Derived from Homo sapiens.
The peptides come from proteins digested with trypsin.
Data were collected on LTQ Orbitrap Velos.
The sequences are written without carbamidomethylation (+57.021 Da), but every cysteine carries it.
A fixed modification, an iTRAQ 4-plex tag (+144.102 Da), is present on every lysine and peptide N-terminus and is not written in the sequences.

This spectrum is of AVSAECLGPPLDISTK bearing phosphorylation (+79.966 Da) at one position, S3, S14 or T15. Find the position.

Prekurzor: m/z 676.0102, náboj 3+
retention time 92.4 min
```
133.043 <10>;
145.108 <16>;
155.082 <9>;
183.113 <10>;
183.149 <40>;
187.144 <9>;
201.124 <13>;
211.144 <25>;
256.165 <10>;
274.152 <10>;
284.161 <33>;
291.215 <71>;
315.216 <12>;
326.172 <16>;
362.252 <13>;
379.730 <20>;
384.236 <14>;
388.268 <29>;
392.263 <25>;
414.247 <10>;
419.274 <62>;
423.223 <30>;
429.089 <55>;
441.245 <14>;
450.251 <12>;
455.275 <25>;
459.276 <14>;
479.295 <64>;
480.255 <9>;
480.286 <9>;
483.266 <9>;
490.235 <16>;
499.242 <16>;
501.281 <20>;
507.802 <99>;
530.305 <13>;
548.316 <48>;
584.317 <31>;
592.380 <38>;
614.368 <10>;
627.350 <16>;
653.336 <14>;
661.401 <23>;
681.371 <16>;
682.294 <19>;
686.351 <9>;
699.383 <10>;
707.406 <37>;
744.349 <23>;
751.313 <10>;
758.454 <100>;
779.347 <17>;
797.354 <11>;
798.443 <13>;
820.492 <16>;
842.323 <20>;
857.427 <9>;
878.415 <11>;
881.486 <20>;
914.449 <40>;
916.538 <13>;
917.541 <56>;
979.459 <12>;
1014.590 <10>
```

What is seen for y3 at 479.295, y8^2 at 507.802 and y7 at 917.541 fits S3 and does not fit S14. The ions y3 at 479.295, y8^2 at 507.802 and y7 at 917.541 fit S3 and not T15. Result: site S3, AVS(ph)AECLGPPLDISTK.

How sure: 99%
Marked peaks:
* 291.215 = y1
* 392.263 = y2
* 479.295 = y3
* 592.380 = y4
* 707.406 = y5
* 820.492 = y6
* 917.541 = y7
* 459.276 = y7^2
* 1014.590 = y8
* 507.802 = y8^2
* 315.216 = b2
* 682.294 = b5
* 842.323 = b6
* 384.236 = b3-H3PO4
* 455.275 = b4-H3PO4
* 584.317 = b5-H3PO4
* 744.349 = b6-H3PO4
* 857.427 = b7-H3PO4
* 914.449 = b8-H3PO4
* 155.082 = internal-GP
* 183.113 = internal-IS-H2O
* 183.149 = internal-PL-CO
* 201.124 = internal-IS
* 211.144 = internal-PL
* 326.172 = internal-PLD
* 423.223 = internal-PPLD
* 133.043 = immonium C(cam)
* 145.108 = whole tag